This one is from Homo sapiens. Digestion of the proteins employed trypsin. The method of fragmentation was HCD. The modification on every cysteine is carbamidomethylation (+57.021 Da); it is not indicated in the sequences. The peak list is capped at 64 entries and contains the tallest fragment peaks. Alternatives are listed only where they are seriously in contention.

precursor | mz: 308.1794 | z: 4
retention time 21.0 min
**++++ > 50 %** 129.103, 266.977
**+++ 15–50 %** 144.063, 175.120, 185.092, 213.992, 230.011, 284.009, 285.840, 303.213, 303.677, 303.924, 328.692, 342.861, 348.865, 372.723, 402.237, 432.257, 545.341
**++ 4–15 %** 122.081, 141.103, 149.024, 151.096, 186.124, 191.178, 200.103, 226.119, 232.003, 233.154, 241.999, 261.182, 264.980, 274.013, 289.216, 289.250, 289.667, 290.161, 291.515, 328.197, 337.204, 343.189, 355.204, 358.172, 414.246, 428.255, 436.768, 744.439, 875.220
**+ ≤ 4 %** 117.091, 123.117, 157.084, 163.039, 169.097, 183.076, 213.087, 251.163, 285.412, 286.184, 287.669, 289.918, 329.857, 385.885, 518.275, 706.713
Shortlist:
  GKGDKAQIEKR - 0.99
Theoretical neutral mass: 1228.6888 Da
Mass error: -0.2 ppm
Share of listed intensity explained: 36%
Protein match: 60 kDa heat shock protein, mitochondrial (HSPD1, P10809)
Position in protein: 360-370
Taxon: Homo sapiens
Residues the ladder does not order: G1-K2
Ion assignments: 175.120: y1, 303.213: y2, 432.257: y3, 545.341: y4, 337.204: y5^2, 744.439: y6, 372.723: y6^2, 436.768: y7^2, 291.515: y7^3, 329.857: y8^3, 348.865: y9^3, 186.124: b2, 358.172: b4, 343.189: b7^2, 286.184: y2-NH3, 414.246: y3-H2O, 328.197: y5-H2O^2, 328.692: y5-NH3^2, 428.255: y7-NH3^2, 169.097: b2-NH3, 226.119: b3-NH3, 303.677: p-H2O^4, 303.924: p-NH3^4